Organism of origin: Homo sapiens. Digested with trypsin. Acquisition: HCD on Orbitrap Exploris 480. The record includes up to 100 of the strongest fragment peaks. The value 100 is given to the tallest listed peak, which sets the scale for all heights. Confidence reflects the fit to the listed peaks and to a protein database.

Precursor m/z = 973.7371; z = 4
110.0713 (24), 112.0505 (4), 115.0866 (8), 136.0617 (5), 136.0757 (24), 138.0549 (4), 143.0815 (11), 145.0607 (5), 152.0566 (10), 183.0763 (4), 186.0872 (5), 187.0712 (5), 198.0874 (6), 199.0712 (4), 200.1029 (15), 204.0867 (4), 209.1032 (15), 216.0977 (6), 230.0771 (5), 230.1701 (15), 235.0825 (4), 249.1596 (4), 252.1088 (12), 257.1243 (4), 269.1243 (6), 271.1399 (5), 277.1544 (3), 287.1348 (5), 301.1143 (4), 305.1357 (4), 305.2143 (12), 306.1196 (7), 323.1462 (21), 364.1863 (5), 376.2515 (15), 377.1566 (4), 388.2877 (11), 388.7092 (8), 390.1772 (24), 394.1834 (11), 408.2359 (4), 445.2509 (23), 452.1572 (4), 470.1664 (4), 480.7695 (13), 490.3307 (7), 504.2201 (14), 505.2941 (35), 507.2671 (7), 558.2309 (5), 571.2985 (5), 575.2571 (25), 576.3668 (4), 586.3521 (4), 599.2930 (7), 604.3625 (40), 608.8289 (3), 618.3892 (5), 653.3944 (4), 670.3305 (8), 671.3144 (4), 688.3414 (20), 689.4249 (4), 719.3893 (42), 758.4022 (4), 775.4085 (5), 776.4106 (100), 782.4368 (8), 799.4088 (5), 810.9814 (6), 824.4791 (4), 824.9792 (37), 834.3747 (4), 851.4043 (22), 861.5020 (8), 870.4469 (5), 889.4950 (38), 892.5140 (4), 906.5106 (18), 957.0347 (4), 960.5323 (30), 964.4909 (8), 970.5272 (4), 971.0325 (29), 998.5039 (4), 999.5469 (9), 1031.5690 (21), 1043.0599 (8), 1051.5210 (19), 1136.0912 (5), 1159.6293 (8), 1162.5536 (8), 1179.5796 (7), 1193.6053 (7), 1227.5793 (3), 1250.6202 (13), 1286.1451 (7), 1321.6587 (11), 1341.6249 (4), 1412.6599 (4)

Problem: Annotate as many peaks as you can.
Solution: 776.41 is b5 | 719.39 is b4 | 604.36 is b3 | 889.50 is b6 | 824.98 is b11(2+) | 505.29 is b2 | 960.53 is b7 | 971.03 is b13(2+) | 575.26 is y5 | 390.18 is y3 | 110.07 is imm H | 136.08 is imm Y | 851.40 is y7 | 323.15 is ANH internal | 1031.57 is b8 | 688.34 is y6 | 1051.52 is y9 | 906.51 is b12(2+) | 200.10 is AQ internal | 209.10 is HA internal | 376.25 is b1 | 504.22 is y4 | 1250.62 is y11 | 305.21 is intact tag | 252.11 is NH internal | 394.18 is ANHA internal | 143.08 is AA internal | 1321.66 is y12 | 999.55 is b14(2+) | 964.49 is y8 | 782.44 is GK[+304.2071]YE internal | 861.50 is a6 | 115.09 is AA-CO internal | 1043.06 is b15(2+) | 1162.55 is y10-NH3 | 1159.63 is b9 | 1179.58 is y10 | 490.33 is GK[+304.2071] internal | 1286.15 is b21(2+) | 1193.61 is b18(2+) | 269.12 is AQS-H2O internal | 198.09 is QS-H2O internal | 216.10 is QS internal | 230.08 is DGG internal | 186.09 is QG internal | 558.23 is y5-NH3 | 271.14 is AAQ internal | 145.06 is GS internal | 364.19 is SLY internal | 187.07 is EG internal | 287.13 is AQS internal | 618.39 is QGK[+304.2071] internal | 1136.09 is b17(2+) | 653.39 is GK[+304.2071]Y internal | 249.16 is LY-CO internal | 257.12 is AQG internal | 758.40 is b5-H2O | 834.37 is y7-NH3 | 576.37 is a3 | 301.11 is DGGA internal | 586.35 is b3-H2O | 689.42 is AQGK[+304.2071] internal | 671.31 is y6-NH3 | 277.15 is LY internal

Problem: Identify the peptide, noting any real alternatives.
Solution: [+304.2071]-AEVN[+0.9840]GLAAQGK[+304.2071]YEGSGEDGGAAAQSLYIANHAY
Confidence: 0.99
Next best: -

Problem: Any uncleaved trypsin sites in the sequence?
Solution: 1 (after K11).

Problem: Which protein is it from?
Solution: Fructose-bisphosphate aldolase C (ALDOC, P09972), residues 332 to 364.

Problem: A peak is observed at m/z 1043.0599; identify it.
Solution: m/z 1043.0599 is identified as b15(2+), representing the first 15 residues (AEVNGLAAQGKYEGS), charge 2+.